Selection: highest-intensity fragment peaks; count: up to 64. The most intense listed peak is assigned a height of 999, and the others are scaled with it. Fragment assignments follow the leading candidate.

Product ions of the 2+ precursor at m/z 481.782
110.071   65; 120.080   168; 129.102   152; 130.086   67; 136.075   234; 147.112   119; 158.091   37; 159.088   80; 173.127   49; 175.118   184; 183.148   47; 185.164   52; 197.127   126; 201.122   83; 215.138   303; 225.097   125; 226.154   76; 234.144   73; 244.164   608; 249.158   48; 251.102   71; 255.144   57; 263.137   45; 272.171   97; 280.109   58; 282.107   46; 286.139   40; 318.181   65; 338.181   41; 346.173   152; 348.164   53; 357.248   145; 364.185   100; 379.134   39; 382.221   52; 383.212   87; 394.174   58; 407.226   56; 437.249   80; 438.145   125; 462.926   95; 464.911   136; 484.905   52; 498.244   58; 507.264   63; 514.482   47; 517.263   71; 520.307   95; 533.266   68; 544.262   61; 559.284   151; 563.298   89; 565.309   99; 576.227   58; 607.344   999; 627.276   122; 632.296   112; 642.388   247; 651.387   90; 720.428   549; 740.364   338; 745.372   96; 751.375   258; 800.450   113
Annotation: y1 +K (147.112) | y2 +P (244.164) | y3 +L (357.248) | y4 +Y (520.307) | y5 +S (607.344) | y6 +L (720.428) | y1-H2O (129.102) | y1-NH3 (130.086) | y2-H2O (226.154) | a2 (215.138) | int LSY-H2O (346.173) | int LSY (364.185) | Imm-Y (136.075)
Plausible peptides:
  ELLSYLPK: 99%
Share of listed intensity explained: 44%
Backbone bonds with an ion: 6 of 7
Order not shown by the fragments: E1-L2

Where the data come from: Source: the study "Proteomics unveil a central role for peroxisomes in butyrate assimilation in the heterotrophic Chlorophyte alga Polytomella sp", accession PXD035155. Organism of origin: Polytomella sp. SAG 198.80. Experimental condition: strain: SAG 198.80; material: cells; medium: HAP medium with acetate (1 gC/L); time: exponential growth phase. The proteins had been digested by trypsin. The measurements were made on Q Exactive HF.